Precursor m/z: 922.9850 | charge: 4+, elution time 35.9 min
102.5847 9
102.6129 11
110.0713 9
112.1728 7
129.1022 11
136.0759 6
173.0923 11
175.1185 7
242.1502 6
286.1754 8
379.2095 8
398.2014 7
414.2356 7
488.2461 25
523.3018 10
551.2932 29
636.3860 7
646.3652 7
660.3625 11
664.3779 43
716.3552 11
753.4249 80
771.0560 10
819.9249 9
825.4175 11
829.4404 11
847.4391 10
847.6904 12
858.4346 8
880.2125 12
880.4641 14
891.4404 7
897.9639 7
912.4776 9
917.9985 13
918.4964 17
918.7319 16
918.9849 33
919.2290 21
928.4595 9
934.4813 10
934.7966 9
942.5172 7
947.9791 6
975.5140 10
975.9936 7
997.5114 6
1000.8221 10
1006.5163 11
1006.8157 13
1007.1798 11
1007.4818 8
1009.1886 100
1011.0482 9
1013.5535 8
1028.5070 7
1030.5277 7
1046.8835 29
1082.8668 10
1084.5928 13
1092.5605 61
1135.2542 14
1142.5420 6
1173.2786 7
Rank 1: TAIQHIPERTPFNYADLTDYREGQITSLALVR (90%)
Modified residues: none; Elemental formula: C164H258N46O51; Calculated monoisotopic mass: 3687.9009 Da; Precursor error: +2.7 ppm; Bond coverage: 10 of 31; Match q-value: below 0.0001; Protein: Cupin 2 conserved barrel domain protein (Amuc_0914, B2UQL1); Taxon: Akkermansia muciniphila
Assigned peaks:
102.5847 9 none
102.6129 11 none
110.0713 9 Imm-H
112.1728 7 none
129.1022 11 none
136.0759 6 Imm-Y
173.0923 11 b2
175.1185 7 y1
242.1502 6 IQ internal
286.1754 8 b3
379.2095 8 IQH internal
398.2014 7 none
414.2356 7 b4
488.2461 25 none
523.3018 10 a5
551.2932 29 b5
636.3860 7 a6
646.3652 7 b6-H2O
660.3625 11 none
664.3779 43 b6
716.3552 11 none
753.4249 80 y13++
771.0560 10 none
819.9249 9 none
825.4175 11 none
829.4404 11 none
847.4391 10 none
847.6904 12 none
858.4346 8 none
880.2125 12 none
880.4641 14 none
891.4404 7 none
897.9639 7 none
912.4776 9 none
917.9985 13 y16++
918.4964 17 precursor-H2O++++
918.7319 16 precursor-NH3++++
918.9849 33 precursor-NH3++++ M+1
919.2290 21 precursor-NH3++++ M+2
928.4595 9 none
934.4813 10 none
934.7966 9 none
942.5172 7 none
947.9791 6 none
975.5140 10 y17++
975.9936 7 b17-NH3++
997.5114 6 none
1000.8221 10 none
1006.5163 11 none
1006.8157 13 none
1007.1798 11 none
1007.4818 8 none
1009.1886 100 y26+++
1011.0482 9 y18++
1013.5535 8 none
1028.5070 7 none
1030.5277 7 none
1046.8835 29 y27+++
1082.8668 10 none
1084.5928 13 none
1092.5605 61 b19++
1135.2542 14 y29+++
1142.5420 6 none
1173.2786 7 none

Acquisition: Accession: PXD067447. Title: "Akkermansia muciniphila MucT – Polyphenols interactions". Organism: Akkermansia muciniphila ATCC BAA-835. Experimental condition: strain: MucT (ATCC BAA-835); material: cells; medium: basal medium; treatment: vehicle control; time: 12 h. The enzyme used for digestion was trypsin. Instrument = Orbitrap Exploris 480; fragmentation = HCD.